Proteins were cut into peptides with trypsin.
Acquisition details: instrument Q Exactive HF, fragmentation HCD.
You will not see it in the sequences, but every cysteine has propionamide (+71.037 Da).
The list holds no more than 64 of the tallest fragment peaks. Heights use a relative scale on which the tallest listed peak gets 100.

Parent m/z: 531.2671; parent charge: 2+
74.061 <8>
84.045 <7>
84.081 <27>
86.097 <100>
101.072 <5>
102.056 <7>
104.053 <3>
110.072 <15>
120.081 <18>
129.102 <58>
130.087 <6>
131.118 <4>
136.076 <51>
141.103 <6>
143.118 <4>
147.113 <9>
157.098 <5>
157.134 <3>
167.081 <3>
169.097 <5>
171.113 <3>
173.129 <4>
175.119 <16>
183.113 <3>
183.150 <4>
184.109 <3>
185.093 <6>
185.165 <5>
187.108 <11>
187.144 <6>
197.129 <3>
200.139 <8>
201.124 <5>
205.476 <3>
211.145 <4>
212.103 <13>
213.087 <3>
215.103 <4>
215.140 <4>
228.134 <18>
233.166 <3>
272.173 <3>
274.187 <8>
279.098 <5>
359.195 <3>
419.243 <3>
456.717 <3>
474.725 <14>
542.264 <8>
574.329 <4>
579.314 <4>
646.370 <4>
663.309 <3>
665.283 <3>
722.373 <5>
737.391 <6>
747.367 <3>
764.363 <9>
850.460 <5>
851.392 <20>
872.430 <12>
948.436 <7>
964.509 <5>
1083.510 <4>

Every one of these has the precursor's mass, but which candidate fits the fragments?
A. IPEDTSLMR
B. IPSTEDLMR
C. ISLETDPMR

B fits best. Matched b and y fragment ions: 6 for A, 8 for B and 4 for C.

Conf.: 99%
Annotated peaks:
y(1): 175.119
y(3): 419.243
y(5): 663.309
y(6): 764.363
y(7): 851.392
y(8): 948.436
y(8)^2: 474.725
b(2): 211.145
a(2): 183.150
immonium T: 74.061
immonium E-H2O: 84.045
immonium L/I: 86.097
immonium E: 102.056
immonium M: 104.053